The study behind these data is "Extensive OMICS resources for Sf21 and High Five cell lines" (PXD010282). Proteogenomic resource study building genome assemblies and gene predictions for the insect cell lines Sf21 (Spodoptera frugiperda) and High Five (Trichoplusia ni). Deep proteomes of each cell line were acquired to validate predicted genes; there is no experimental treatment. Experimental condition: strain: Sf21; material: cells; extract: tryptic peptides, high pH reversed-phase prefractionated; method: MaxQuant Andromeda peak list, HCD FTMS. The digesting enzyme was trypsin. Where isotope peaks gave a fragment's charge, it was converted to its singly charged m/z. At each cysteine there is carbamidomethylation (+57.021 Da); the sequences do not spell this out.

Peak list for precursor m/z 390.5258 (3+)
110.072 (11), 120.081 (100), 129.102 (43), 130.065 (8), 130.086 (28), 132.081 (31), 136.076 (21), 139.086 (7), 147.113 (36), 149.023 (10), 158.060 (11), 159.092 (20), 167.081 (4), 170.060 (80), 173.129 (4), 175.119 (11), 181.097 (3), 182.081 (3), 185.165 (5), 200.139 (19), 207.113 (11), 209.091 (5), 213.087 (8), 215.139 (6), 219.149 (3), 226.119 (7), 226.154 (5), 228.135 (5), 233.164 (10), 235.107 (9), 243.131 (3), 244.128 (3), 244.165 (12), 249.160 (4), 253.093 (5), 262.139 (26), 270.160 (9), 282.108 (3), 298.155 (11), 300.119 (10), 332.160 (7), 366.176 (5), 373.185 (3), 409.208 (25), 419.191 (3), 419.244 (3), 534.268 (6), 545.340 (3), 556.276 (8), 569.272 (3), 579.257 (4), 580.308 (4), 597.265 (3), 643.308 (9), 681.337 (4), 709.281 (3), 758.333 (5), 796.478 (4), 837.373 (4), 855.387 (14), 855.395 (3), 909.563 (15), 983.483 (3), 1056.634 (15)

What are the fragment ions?
y1 +K = 147.113, y2 +D = 262.139, y3 +F = 409.208, y4 +F = 556.276, y5 +S = 643.308, y6 +D = 758.333, y7 +P = 855.387, y8 +K = 983.483, y1-H2O = 129.102, y1-NH3 = 130.086, y2-H2O = 244.128, y7-H2O = 837.373, y7-H2O++ = 419.191, b2-NH3 = 298.155, b5-NH3 = 597.265, PDS-H2O internal = 282.108, PDS internal = 300.119, PDSFFD internal = 709.281, F immonium = 120.081, W immonium = 159.092

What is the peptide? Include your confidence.
WKPDSFFDK
Probability correct: 99%

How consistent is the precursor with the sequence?
The mass error is +0.2 ppm, as the calculated m/z is 390.5257.